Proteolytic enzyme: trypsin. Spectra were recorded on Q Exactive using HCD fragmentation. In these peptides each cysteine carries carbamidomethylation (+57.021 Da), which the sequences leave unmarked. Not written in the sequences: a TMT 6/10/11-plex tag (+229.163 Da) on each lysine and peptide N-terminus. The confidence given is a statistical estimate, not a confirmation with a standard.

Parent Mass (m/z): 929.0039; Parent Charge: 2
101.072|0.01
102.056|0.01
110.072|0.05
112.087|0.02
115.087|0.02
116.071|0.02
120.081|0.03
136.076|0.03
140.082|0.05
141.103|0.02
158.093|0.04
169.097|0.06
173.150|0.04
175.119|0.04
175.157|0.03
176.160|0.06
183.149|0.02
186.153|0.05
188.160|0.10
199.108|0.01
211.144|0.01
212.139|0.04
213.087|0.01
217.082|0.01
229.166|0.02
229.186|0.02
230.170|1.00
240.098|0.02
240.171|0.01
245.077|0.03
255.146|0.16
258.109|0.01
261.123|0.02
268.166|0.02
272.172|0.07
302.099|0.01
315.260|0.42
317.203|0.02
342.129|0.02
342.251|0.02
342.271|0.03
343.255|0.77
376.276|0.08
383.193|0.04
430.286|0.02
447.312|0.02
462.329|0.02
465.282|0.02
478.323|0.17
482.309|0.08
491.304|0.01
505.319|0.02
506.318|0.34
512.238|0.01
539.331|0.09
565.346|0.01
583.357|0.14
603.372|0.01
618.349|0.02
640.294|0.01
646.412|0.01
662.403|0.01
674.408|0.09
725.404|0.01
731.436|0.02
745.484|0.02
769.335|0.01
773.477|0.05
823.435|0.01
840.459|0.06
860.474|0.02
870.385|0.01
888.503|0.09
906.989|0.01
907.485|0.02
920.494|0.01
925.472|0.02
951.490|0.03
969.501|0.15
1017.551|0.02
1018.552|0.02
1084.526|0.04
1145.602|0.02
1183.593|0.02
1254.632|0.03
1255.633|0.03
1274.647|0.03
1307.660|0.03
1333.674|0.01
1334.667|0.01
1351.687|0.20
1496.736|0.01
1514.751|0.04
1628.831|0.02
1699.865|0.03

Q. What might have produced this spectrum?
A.
1. LYPAVDEQETPLPR: very high

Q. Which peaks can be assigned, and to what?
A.
ion	m/z
imm(Q)	101.072
imm(E)	102.056
imm(R-17)	112.087
imm(Y)	136.076
internal PA-28	141.103
y_1-17	158.093
internal PA	169.097
y_1	175.119
internal PL-28	183.149
internal TP	199.108
internal PL	211.144
internal DE-28	217.082
tag ion	230.170
internal EQ-18	240.098
internal DE	245.077
y_2-17	255.146
internal EQ	258.109
internal YP	261.123
internal PAV	268.166
y_2	272.172
a_1	315.260
b_1	343.255
internal PAVD	383.193
y_4-17	465.282
a_2	478.323
y_4	482.309
b_2	506.318
internal PAVDE	512.238
y_5-18	565.346
y_5	583.357
b_3	603.372
internal PAVDEQ	640.294
a_4	646.412
b_4	674.408
a_5	745.484
b_5	773.477
y_7-17	823.435
y_7	840.459
b_6	888.503
prec-17^2	920.494
y_8-18	951.490
y_8	969.501
b_7	1017.551
b_7+i	1018.552
y_9	1084.526
b_8	1145.602
y_10	1183.593
y_11	1254.632
y_11+i	1255.633
b_9	1274.647
y_12-18	1333.674
y_12-17	1334.667
y_12	1351.687
y_13-18	1496.736
y_13	1514.751

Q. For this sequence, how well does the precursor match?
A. Theoretical m/z 929.0014; mass error +2.7 ppm.